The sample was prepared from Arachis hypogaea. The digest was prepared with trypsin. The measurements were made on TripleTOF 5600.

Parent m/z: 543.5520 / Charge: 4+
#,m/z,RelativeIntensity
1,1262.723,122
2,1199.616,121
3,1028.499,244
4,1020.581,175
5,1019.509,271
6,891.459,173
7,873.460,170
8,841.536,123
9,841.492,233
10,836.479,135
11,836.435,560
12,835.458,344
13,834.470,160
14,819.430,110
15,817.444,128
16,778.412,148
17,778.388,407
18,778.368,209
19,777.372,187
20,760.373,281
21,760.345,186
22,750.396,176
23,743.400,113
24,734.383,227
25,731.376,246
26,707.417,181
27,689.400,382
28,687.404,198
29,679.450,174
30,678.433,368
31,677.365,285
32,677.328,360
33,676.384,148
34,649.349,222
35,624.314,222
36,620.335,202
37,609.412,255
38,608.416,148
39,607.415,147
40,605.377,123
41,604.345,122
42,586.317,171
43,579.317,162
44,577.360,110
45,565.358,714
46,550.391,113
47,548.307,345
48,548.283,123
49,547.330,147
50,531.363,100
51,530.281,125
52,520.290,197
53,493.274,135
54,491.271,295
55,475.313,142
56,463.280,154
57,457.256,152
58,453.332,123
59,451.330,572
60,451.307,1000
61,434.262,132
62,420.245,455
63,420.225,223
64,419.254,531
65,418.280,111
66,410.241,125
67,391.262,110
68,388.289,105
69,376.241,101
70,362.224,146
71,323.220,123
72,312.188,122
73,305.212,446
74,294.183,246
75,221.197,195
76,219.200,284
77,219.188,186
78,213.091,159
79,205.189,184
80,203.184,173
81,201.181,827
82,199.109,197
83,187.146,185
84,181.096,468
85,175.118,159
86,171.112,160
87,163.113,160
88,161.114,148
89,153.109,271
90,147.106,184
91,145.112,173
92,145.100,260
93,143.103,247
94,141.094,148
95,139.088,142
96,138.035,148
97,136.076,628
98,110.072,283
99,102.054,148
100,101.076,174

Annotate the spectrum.
imm E 102.054
imm Y 136.076
tag ion 305.212
internal PTI 312.188
a1 391.262
b1 419.254
y1 451.307
internal TIYL 491.271
a2 520.290
b2-H2O 530.281
b2 548.307
y2 565.358
a3 649.349
b3 677.328
y3 678.433
b4-H2O 760.373
b4 778.388
y4 841.492
b5-H2O 873.460
b5 891.459
b6 1019.509
b8-H2O 1199.616
y8-H2O 1262.723

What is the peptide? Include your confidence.
(+304.21)-NEETLQPTIYLNK(+304.21) - 99%

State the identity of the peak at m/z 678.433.
m/z 678.433 is y3: the last 3 residues (LNK), charge 1+.

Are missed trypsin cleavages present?
There are none.

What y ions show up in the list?
y1, y2, y3 and y4.